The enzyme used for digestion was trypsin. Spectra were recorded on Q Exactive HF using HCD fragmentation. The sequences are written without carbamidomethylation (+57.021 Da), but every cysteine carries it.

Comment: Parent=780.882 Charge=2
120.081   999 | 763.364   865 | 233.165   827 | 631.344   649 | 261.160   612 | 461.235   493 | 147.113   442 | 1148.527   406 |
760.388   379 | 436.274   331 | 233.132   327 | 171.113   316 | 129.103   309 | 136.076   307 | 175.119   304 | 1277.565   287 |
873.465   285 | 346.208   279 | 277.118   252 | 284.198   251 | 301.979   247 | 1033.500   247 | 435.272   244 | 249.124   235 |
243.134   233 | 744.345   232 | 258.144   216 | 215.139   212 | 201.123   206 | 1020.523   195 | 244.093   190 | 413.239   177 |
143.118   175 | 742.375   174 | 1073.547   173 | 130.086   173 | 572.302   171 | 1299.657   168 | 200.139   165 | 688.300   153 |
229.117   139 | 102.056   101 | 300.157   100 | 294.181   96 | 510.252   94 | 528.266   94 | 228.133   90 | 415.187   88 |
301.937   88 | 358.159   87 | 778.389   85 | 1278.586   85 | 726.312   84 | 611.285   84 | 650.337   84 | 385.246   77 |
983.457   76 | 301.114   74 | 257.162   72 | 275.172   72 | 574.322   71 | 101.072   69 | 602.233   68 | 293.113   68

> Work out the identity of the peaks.
101.072  immonium Q
102.056  immonium E
129.103  y1-H2O+
130.086  y1-NH3+
143.118  a2+
147.113  y1+
171.113  b2+
257.162  y2-H2O+
258.144  y2-NH3+
275.172  y2+
284.198  b3+
300.157  int. GLE
346.208  y3+
358.159  int. LED
385.246  a4+
413.239  b4+
461.235  y4+
510.252  b5-H2O+
528.266  b5+
574.322  y5+
631.344  y6+
688.300  b6+
742.375  y7-H2O+
760.388  y7+
873.465  y8+
1033.500  y9+
1148.527  y10+
1277.565  y11+

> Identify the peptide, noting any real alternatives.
{"LGLEDCLEGIDAQK": 0.99}

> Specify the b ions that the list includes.
b2, b3, b4, b5 and b6.

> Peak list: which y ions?
y1, y2, y3, y4, y5, y6, y7, y8, y9, y10 and y11.

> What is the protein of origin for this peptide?
Squalene epoxidase 5 (SQE5, O65404), residues 100 to 113; it is shared, with other genes numbering 4.

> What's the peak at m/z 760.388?
The ion observed at m/z 760.388 is y7+. It represents the last 7 residues (EGIDAQK), charge 1+.